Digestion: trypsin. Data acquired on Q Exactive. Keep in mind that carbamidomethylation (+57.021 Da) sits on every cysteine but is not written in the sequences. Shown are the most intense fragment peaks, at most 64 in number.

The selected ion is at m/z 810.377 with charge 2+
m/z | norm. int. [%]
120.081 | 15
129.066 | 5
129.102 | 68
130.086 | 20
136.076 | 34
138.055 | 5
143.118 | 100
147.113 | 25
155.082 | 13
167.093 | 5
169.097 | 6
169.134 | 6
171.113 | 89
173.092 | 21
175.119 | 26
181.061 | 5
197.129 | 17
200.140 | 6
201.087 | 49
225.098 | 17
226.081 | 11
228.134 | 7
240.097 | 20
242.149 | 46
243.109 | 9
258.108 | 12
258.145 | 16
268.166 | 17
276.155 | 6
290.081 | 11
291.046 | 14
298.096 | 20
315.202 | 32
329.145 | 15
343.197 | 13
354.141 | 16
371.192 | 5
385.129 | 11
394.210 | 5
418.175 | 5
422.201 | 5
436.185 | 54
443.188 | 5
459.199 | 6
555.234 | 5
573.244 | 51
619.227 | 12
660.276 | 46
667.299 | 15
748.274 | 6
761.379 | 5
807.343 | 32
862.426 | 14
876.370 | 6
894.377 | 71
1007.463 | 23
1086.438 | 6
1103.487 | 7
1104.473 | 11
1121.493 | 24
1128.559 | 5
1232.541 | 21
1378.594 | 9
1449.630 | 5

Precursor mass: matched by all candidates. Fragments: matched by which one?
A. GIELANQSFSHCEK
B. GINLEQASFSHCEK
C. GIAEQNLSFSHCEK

C - GIAEQNLSFSHCEK.

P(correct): 99%
Peak identities: y1 = 147.113, y2 = 276.155, y3 = 436.185, y4 = 573.244, y5 = 660.276, y6 = 807.343, y7 = 894.377, y8 = 1007.463, y9 = 1121.493, y11 = 1378.594, y12 = 1449.630, b2 = 171.113, b3 = 242.149, b4 = 371.192, y1-H2O = 129.102, y1-NH3 = 130.086, y2-H2O = 258.145, y3-H2O = 418.175, y4-H2O = 555.234, y7-H2O = 876.370, y9-H2O = 1103.487, y9-NH3 = 1104.473, y10-NH3 = 1232.541, a2 = 143.118, a4 = 343.197, internal AE-CO = 173.092, internal NL-CO = 200.140, internal AE = 201.087, internal SH = 225.098, internal NL = 228.134, internal EQ-H2O = 240.097, internal QN = 243.109, internal EQ = 258.108, internal CE = 290.081, internal HC = 298.096, internal AEQ = 329.145, internal SHC = 385.129, internal AEQN = 443.188, internal SFSH = 459.199, immonium F = 120.081